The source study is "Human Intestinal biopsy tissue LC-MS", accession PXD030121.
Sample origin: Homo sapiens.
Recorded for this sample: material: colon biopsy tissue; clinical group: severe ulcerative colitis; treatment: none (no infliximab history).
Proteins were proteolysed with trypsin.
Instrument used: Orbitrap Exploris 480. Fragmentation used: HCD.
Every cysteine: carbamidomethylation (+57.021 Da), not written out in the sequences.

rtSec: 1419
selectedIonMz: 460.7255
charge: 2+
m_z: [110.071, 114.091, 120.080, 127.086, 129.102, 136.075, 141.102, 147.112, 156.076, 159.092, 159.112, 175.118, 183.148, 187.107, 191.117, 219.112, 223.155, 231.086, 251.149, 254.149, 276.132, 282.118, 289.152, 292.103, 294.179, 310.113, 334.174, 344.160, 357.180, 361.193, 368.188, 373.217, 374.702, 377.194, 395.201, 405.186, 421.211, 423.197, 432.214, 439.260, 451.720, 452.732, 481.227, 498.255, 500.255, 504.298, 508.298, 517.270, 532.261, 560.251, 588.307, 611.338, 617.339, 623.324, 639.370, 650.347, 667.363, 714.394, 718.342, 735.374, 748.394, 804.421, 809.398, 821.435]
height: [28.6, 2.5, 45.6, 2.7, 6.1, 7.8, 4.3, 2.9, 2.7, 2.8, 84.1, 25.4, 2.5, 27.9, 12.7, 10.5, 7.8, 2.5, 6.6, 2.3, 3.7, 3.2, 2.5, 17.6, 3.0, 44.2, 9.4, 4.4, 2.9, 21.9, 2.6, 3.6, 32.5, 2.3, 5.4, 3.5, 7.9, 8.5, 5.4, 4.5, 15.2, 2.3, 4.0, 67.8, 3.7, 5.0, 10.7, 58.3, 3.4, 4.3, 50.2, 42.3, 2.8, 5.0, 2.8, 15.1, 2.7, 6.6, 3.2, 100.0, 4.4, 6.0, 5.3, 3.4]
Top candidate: GDHIHWR [99%]
Mods: none; Elemental formula: C41H57N15O10; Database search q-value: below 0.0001; Protein: Thioredoxin domain-containing protein 12 (TXNDC12, O95881); Protein's organism: Homo sapiens; Measured neutral mass: 919.436 Da; Specificity: one end was not made by the enzyme
Peaks accounted for: 175.118 (y1), 361.193 (y2), 498.255 (y3), 611.338 (y4), 748.394 (y5), 374.702 (y5^2), 432.214 (y6^2), 310.113 (b3), 423.197 (b4), 560.251 (b5), 481.227 (y3-NH3), 292.103 (b3-H2O), 405.186 (b4-H2O), 282.118 (a3), 395.201 (a4), 532.261 (a5), 451.720 (prec-H2O^2), 110.071 (immonium H), 159.092 (immonium W)